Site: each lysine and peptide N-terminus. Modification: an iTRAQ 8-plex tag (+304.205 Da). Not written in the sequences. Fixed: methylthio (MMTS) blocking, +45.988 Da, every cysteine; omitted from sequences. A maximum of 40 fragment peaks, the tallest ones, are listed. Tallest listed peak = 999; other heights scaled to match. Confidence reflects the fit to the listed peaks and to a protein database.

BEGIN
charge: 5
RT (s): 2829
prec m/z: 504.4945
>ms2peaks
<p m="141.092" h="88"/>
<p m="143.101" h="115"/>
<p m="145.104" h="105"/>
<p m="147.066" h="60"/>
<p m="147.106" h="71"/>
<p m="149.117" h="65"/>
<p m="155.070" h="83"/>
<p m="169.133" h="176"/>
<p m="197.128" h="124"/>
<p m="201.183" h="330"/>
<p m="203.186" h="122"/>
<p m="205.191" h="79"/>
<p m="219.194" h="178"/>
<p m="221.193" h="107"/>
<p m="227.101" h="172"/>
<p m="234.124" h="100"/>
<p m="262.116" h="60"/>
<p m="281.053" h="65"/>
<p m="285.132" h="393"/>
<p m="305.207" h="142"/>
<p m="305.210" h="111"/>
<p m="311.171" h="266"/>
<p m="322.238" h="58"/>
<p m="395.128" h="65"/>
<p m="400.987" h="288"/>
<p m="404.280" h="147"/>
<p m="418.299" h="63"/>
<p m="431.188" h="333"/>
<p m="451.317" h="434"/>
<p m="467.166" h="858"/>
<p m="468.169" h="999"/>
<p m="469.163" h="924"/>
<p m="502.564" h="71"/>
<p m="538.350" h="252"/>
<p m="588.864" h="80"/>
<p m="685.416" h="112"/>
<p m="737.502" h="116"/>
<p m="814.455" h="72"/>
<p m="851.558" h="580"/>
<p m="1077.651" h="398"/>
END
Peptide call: KNPEVPVNFAEFSK (confidence 99%)
Mods: only the fixed ones; Precursor mass error: +0.1 ppm; Bonds covered: 8 of 13; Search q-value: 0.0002; Organism: Homo sapiens; Observed mass: 2517.436 Da; Order not fixed by the main ion series: P3-E4, P6-A10
Peak identities: [(305.21, "whole tag"), (311.17, "internal PVN"), (451.32, "y1"), (538.35, "y2"), (588.86, "b5^2"), (685.42, "y3"), (737.50, "b1"), (814.46, "y4"), (851.56, "b2"), (1077.65, "b4")]

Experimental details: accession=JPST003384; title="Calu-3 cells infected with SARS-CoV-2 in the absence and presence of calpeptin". The sample analysed here came from Homo sapiens. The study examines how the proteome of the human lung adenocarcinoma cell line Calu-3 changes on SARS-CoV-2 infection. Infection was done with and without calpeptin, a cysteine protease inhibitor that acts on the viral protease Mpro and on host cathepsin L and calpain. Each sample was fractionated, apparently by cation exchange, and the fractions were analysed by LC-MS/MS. The digesting enzyme was trypsin. Measurements were performed with TripleTOF 5600 as the instrument.